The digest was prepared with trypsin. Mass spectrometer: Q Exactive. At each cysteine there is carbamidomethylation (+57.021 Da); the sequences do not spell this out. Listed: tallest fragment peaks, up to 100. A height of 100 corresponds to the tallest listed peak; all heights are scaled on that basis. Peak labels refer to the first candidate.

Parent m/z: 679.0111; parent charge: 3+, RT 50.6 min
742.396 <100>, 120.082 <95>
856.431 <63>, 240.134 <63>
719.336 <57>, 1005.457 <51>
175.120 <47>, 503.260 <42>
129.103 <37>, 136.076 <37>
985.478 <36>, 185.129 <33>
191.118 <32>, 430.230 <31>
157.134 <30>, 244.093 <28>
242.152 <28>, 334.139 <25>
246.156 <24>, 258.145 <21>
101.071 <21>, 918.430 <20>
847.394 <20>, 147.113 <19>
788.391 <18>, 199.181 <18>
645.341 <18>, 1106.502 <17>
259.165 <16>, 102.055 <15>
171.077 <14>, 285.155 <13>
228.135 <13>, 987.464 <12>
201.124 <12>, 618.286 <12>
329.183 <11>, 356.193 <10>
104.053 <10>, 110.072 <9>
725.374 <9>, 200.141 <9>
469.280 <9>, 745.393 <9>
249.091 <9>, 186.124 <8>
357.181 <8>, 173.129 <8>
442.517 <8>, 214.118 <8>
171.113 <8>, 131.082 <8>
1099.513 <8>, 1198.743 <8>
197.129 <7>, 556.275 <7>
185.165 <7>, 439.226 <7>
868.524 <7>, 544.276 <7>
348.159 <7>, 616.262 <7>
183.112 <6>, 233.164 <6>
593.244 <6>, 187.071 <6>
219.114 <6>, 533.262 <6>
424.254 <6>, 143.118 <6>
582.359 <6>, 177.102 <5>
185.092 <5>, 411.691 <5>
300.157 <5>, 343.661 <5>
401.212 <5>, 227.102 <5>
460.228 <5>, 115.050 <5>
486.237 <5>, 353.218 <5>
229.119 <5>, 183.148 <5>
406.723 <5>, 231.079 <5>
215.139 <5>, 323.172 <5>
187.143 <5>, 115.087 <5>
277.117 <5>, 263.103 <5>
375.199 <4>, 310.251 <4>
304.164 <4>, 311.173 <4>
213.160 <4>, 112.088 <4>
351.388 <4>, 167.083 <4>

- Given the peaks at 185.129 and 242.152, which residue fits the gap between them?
  Between the peaks lies a gap of 57.023, matching glycine (G), for which the residue mass is 57.021.

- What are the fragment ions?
  719.34 y6, 1005.46 y9, 175.12 y1, 503.26 y4, 185.13 b2, 157.13 a2, 242.15 b3, 246.16 y2, 101.07 imm(Q), 918.43 y8, 847.39 y7, 1106.50 y10, 102.06 imm(E), 285.16 int(GLN), 987.46 y9-H2O, 618.29 y5, 329.18 int(NIT), 356.19 int(AGLN), 104.05 imm(M), 469.28 b5, 348.16 int(TM[+15.9949]V), 582.36 b6, 486.24 y4-NH3, 375.20 y3, 311.17 int(NIT-H2O), 112.09 imm(R-NH3)

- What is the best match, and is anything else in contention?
  IAGLNITM[+15.9949]VTSAQTDQEAR
How sure: almost certain, 99%

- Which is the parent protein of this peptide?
  Large ribosomal subunit protein uL5 (rplE, A0A0B7GX58, Treponema phagedenis), residues 153 to 171.

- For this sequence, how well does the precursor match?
  Calc. m/z 679.0090, error +3.1 ppm.

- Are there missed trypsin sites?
  No missed sites.

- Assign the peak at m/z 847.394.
  Assignment for m/z 847.394: y7, i.e. the last 7 residues (QTDQEAR), charge 1+.